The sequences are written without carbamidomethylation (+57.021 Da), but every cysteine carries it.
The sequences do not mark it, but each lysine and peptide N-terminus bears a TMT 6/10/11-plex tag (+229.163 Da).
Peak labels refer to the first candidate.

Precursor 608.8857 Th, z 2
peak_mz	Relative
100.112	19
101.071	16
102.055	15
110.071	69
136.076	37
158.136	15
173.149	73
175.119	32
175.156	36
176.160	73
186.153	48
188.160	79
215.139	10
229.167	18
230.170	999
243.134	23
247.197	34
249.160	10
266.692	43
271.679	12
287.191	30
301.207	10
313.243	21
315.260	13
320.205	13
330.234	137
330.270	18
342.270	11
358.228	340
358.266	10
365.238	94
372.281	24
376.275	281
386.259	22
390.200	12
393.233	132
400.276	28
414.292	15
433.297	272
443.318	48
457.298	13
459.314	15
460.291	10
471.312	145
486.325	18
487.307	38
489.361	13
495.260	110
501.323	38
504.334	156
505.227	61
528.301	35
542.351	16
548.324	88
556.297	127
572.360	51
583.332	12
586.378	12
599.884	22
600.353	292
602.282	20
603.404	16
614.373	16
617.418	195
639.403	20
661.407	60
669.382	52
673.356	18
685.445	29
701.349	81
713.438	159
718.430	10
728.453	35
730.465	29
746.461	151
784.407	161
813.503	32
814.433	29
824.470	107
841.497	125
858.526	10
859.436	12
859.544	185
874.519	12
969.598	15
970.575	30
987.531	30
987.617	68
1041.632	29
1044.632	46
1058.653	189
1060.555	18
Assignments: 376.275 (y1 +K) | 504.334 (y2 +Q) | 603.404 (y3 +V) | 718.430 (y4 +D) | 287.191 (b1 +G) | 386.259 (b2 +V) | 614.373 (b4 +ID) | 713.438 (b5 +V) | 841.497 (b6 +Q) | 486.325 (y2-H2O) | 487.307 (y2-NH3) | 586.378 (y3-NH3) | 813.503 (y5-H2O) | 824.470 (b6-NH3) | 358.266 (a2) | 685.445 (a5) | 599.884 (precursor-H2O^2+) | 101.071 (imm. Q) | 230.170 (cleaved tag)
Putative peptide: GVIDVQK
Reliability: favoured
Next best: GVIDQVK, outside chance
Observed mass: 1215.757 Da

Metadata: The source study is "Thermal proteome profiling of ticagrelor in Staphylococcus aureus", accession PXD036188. Sample: Staphylococcus aureus. Sample details: tmt mix: ticagrelor doses and temperatures (2D thermal proteome profiling). Cleavage enzyme: trypsin. The mass spectrometer used for acquisition was Q Exactive.